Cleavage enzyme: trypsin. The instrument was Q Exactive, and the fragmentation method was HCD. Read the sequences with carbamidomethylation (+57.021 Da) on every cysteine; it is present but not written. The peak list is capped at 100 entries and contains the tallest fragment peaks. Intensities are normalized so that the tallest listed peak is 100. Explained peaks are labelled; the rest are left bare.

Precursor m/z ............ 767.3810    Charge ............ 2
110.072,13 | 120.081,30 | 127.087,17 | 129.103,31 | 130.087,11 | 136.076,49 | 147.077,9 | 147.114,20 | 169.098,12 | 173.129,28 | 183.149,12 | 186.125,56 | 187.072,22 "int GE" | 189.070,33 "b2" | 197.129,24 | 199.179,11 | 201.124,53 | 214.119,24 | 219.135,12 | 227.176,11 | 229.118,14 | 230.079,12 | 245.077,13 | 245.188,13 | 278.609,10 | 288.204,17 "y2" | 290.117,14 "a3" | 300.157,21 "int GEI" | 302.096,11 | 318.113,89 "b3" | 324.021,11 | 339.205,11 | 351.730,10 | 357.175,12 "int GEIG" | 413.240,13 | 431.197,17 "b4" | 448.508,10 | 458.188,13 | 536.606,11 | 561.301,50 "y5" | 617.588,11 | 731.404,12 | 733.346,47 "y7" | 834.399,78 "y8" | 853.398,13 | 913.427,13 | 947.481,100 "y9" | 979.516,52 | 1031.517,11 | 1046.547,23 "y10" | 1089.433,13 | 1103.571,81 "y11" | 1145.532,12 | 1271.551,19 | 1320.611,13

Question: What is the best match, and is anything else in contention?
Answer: MGEIGVLTGDSGEIR
Probability: 0.99